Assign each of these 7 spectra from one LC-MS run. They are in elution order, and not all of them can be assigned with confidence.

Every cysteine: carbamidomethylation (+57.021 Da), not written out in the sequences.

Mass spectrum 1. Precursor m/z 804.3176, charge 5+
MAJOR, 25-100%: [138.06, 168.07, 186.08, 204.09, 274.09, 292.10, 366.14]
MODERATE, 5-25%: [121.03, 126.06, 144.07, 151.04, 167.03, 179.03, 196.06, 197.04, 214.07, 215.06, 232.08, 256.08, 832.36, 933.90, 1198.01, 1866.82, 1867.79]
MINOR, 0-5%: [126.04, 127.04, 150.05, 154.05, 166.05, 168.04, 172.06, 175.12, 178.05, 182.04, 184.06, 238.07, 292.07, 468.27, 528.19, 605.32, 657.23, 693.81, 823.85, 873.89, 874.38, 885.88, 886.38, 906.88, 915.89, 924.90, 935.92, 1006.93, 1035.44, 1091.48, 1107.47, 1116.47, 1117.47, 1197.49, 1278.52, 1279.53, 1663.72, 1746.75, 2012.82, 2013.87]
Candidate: NYTGHCYYHGHVR plus an N-glycan near 2353 Da; its composition is open, taking the precursor as the M+1 isotope peak (highly likely)
Fragment ions: [(138.06, "oxonium HexNAc fragment"), (144.07, "oxonium HexNAc fragment"), (168.07, "oxonium HexNAc-2H2O"), (175.12, "y1"), (186.08, "oxonium HexNAc-H2O"), (204.09, "oxonium HexNAc"), (366.14, "oxonium HexHexNAc"), (468.27, "y4"), (528.19, "oxonium Hex2HexNAc"), (605.32, "y5"), (693.81, "y11^2+"), (832.36, "Y0^2+"), (933.90, "Y1^2+"), (1035.44, "Y2^2+"), (1091.48, "y8"), (1116.47, "Y3^2+"), (1197.49, "Y4^2+"), (1278.52, "Y5^2+"), (1663.72, "Y0")]

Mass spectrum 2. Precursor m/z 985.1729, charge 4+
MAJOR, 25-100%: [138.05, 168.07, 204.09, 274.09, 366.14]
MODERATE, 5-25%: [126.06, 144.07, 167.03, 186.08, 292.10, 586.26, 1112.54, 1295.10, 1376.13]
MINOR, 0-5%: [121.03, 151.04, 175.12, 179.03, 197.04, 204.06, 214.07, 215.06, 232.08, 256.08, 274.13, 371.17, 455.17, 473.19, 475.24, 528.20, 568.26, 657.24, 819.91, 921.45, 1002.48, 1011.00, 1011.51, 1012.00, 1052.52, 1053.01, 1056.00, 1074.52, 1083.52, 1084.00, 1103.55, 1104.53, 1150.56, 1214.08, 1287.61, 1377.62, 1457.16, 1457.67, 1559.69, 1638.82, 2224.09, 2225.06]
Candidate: IPCSQPPQIEHGTINSSR plus an N-glycan near 1915 Da; its composition is open, taking the precursor as the M+2 isotope peak (highly likely)
Fragment ions: [(138.05, "oxonium HexNAc fragment"), (144.07, "oxonium HexNAc fragment"), (168.07, "oxonium HexNAc-2H2O"), (175.12, "y1"), (186.08, "oxonium HexNAc-H2O"), (204.09, "oxonium HexNAc"), (366.14, "oxonium HexHexNAc"), (371.17, "b3"), (528.20, "oxonium Hex2HexNAc"), (568.26, "b5-H2O"), (586.26, "b5"), (1011.00, "Y0^2+"), (1112.54, "Y1^2+"), (1150.56, "b10"), (1214.08, "Y2^2+"), (1287.61, "b11"), (1295.10, "Y3^2+"), (1376.13, "Y4^2+"), (1457.16, "Y5^2+"), (1457.67, "Y5^2+ M+1"), (2224.09, "Y1")]

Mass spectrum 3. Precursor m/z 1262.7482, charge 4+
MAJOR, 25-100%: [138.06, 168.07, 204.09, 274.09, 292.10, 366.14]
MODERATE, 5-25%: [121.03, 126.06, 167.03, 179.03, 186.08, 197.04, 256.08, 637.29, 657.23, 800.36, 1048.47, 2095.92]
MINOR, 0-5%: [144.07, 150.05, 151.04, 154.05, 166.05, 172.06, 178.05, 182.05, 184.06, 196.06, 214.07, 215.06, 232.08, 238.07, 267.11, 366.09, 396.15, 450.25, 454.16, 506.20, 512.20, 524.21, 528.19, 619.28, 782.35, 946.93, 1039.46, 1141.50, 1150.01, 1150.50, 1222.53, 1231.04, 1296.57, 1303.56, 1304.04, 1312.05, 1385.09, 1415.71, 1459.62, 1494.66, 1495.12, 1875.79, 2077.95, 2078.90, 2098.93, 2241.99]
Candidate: EHEGAIYPDNTTDFQR, glycosylated (about 3155 Da of glycan, composition uncertain) (highly likely)
Fragment ions: [(138.06, "oxonium HexNAc fragment"), (144.07, "oxonium HexNAc fragment"), (168.07, "oxonium HexNAc-2H2O"), (186.08, "oxonium HexNAc-H2O"), (204.09, "oxonium HexNAc"), (267.11, "b2"), (274.09, "oxonium NeuAc-H2O"), (292.10, "oxonium NeuAc"), (366.14, "oxonium HexHexNAc"), (396.15, "b3"), (450.25, "y3"), (506.20, "b5-H2O"), (512.20, "oxonium HexHexNAcFuc"), (524.21, "b5"), (528.19, "oxonium Hex2HexNAc"), (619.28, "b6-H2O"), (637.29, "b6"), (657.23, "oxonium HexHexNAcNeuAc"), (782.35, "b7-H2O"), (800.36, "b7"), (946.93, "Y0^2+"), (1048.47, "Y1^2+"), (1231.04, "Y3^2+"), (1312.05, "Y4^2+"), (2095.92, "Y1"), (2241.99, "Y1+Fuc")]

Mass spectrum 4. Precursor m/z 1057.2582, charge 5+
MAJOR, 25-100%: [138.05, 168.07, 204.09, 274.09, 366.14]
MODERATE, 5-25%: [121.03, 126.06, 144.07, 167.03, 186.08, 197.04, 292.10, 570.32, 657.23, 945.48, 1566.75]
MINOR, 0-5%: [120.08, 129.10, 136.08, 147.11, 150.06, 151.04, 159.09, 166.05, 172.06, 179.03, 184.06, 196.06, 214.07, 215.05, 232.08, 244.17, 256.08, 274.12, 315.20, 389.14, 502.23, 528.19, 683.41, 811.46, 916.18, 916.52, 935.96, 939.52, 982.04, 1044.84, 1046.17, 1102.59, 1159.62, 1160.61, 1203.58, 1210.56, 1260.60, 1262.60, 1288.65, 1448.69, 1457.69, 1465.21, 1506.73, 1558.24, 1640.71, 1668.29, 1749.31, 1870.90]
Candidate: ICDLLVANNHFAHFFAPQN(HexNAc4Hex5Fuc1NeuAc2)LTNMNK selected as M+2 (highly likely)
Fragment ions: [(120.08, "imm(F)"), (129.10, "y1-H2O"), (138.05, "oxonium HexNAc fragment"), (144.07, "oxonium HexNAc fragment"), (147.11, "y1"), (168.07, "oxonium HexNAc-2H2O"), (186.08, "oxonium HexNAc-H2O"), (204.09, "oxonium HexNAc"), (274.09, "oxonium NeuAc-H2O"), (274.12, "b2"), (292.10, "oxonium NeuAc"), (366.14, "oxonium HexHexNAc"), (389.14, "b3"), (502.23, "b4"), (528.19, "oxonium Hex2HexNAc"), (657.23, "oxonium HexHexNAcNeuAc"), (935.96, "b16^2+"), (1044.84, "Y1^3+"), (1203.58, "b21-H2O^2+"), (1260.60, "y11-NH3"), (1465.21, "Y0^2+"), (1566.75, "Y1^2+"), (1668.29, "Y2^2+"), (1749.31, "Y3^2+"), (1870.90, "b16")]

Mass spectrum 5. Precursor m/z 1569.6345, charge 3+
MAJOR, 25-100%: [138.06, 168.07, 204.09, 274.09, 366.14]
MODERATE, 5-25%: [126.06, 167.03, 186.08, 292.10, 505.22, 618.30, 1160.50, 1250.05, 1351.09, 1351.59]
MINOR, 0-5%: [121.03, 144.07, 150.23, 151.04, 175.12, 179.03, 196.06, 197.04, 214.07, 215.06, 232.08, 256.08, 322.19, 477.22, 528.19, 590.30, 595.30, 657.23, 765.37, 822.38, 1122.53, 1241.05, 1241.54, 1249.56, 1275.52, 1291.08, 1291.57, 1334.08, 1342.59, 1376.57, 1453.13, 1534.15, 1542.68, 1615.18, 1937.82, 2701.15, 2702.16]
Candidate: unidentified

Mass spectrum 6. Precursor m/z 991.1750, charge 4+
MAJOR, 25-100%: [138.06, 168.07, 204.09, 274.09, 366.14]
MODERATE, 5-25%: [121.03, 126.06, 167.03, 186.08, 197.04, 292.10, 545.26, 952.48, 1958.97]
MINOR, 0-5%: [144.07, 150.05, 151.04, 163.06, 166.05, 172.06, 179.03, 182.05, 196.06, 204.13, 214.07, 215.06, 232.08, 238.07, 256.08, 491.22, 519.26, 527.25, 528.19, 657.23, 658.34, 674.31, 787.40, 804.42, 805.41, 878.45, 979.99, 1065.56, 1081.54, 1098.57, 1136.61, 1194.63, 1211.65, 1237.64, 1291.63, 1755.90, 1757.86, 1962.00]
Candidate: YLGN(HexNAc4Hex5NeuAc2)ATAIFFLPDEGK selected as M+1 (highly likely)
Fragment ions: [(138.06, "oxonium HexNAc fragment"), (144.07, "oxonium HexNAc fragment"), (168.07, "oxonium HexNAc-2H2O"), (186.08, "oxonium HexNAc-H2O"), (204.09, "oxonium HexNAc"), (204.13, "y2"), (274.09, "oxonium NeuAc-H2O"), (292.10, "oxonium NeuAc"), (366.14, "oxonium HexHexNAc"), (519.26, "b5"), (527.25, "y5-H2O"), (528.19, "oxonium Hex2HexNAc"), (545.26, "y5"), (657.23, "oxonium HexHexNAcNeuAc"), (658.34, "y6"), (674.31, "b7-NH3"), (787.40, "b8-NH3"), (804.42, "b8"), (805.41, "y7"), (878.45, "Y0^2+"), (952.48, "y8"), (979.99, "Y1^2+"), (1065.56, "y9"), (1081.54, "b10-NH3"), (1098.57, "b10"), (1136.61, "y10"), (1194.63, "b11-NH3"), (1211.65, "b11"), (1237.64, "y11"), (1755.90, "Y0"), (1958.97, "Y1")]

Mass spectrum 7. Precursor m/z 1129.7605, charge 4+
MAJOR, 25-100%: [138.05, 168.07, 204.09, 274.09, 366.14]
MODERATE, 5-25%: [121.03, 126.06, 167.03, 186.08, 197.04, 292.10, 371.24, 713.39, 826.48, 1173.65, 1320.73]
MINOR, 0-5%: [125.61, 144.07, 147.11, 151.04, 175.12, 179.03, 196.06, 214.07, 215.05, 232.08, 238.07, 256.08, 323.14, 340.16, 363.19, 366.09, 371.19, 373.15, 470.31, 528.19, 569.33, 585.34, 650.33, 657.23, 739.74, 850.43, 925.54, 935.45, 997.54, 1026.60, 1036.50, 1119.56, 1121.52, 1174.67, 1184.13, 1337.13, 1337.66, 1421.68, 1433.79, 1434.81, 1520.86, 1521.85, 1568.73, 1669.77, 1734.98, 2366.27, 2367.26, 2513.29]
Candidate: no confident match

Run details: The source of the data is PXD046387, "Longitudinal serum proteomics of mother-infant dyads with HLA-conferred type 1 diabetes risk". Sample organism: Homo sapiens. Serum diluted in 8 M urea, reduced (DTT), alkylated (IAA), trypsin digested, SepPak desalted; 500 ng on EASY-nLC 1200 with 40 cm C18 column, Q Exactive HF, data-dependent top-15 HCD. The sample: material: serum; clinical group: HLA-conferred type 1 diabetes risk; time: time of delivery. The protein sample was treated with trypsin for digestion. Fragmentation: HCD; instrument: Q Exactive HF.